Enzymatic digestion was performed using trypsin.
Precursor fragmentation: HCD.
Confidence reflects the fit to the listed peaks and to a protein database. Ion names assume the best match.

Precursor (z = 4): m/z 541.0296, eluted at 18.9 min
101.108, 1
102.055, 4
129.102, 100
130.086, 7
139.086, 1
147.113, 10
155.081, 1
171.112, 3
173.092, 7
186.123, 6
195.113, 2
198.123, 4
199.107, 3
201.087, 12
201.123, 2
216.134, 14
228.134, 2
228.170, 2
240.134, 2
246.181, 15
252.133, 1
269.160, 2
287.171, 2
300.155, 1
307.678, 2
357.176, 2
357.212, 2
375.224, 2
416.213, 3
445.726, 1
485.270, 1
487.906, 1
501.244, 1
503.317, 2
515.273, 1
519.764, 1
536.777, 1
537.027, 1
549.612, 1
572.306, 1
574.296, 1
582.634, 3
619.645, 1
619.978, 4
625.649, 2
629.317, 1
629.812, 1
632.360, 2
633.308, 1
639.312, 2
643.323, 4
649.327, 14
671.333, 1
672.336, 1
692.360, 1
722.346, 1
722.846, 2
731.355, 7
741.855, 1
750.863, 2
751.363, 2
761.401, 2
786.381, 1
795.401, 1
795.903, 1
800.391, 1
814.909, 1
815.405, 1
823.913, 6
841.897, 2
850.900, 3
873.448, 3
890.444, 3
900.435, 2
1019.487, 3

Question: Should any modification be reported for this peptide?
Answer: Nope.

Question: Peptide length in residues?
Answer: The peptide has 19 residues.

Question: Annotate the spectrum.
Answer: y1-H2O 129.102 | y2 246.181 | b2 216.134 | y17+++ 649.327 | AE internal 201.087 | y1 147.113 | AE-CO internal 173.092 | y12++ 731.355 | y1-NH3 130.086 | y14++ 823.913 | GK internal 186.123 | b2-H2O 198.123 | imm E 102.055 | y15++ 873.448 | y15+++ 582.634 | b2-NH3 199.107 | y8 1019.487 | b4 416.213 | y7 890.444 | b3-H2O 269.160 | y2-H2O 228.170 | b3 287.171 | y16+++ 625.649 | b17+++ 639.312 | y5 632.360 | y6 761.401 | y3-H2O 357.212 | y4 503.317 | y3 375.224 | y12-NH3++ 722.846 | y5-H2O++ 307.678 | AEVG internal 357.176 | y10-NH3++ 629.812 | y12-H2O++ 722.346 | y13++ 13C 795.903 | b18+++ 672.336 | p-NH3++++ 536.777 | y13++ 795.401 | AEV internal 300.155 | imm K 101.108 | p-NH3++++ 13C 537.027 | y9++ 574.296 | y14-NH3++ 815.405 | b6 572.306 | y12+++ 487.906 | y8-H2O++ 501.244 | y14+++ 549.612 | y14-H2O++ 814.909 | y7++ 445.726 | y10-H2O++ 629.317

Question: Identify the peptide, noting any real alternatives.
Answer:
#1 SKAEVGKGEQKEEEEKEVK 99%

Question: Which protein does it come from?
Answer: Neurofilament medium polypeptide (NEFM, P07197), residues 692 to 710.

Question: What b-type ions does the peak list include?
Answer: b2, b3, b4, b6, b17 and b18.